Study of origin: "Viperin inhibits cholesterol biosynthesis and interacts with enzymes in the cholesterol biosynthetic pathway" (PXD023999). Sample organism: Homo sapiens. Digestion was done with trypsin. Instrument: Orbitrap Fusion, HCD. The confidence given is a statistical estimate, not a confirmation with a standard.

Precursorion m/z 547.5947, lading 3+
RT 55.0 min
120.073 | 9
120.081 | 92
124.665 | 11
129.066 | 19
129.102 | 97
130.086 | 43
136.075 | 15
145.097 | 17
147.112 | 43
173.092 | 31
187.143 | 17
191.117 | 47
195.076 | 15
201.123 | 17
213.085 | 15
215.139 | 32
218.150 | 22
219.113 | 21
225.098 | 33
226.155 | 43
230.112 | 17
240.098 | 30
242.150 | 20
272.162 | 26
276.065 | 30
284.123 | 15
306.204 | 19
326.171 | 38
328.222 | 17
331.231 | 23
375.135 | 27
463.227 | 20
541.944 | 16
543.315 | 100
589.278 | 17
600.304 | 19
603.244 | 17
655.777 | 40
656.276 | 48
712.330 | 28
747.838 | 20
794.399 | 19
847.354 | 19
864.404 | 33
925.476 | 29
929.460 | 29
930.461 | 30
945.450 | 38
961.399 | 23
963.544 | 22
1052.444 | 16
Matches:
- FASHC[Carbamidomethyl]LMNHPDLAK	very strong
Molecular formula: C71H109N21O20S2 | Matched intensity: 55% | Cleavages seen: 9 of 13 | Observed mass: 1639.762 Da | Order not fixed by the main ion series: F1-A2, S3-C5, P10-D11
Ion assignments: 543.315 [y5]; 129.102 [y1-H2O]; 120.081 [imm(F)]; 656.276 [b11(2+) 13C]; 191.117 [a2]; 147.112 [y1]; 130.086 [y1-NH3]; 655.777 [b11(2+)]; 326.171 [internal PDL]; 225.098 [internal SH]; 712.330 [b12(2+)]; 272.162 [y5(2+)]; 961.399 [b8]; 331.231 [y3]; 218.150 [y2]; 219.113 [b2]; 747.838 [b13(2+)]; 463.227 [y8(2+)]; 847.354 [b7]; 201.123 [y2-NH3]; 603.244 [b5]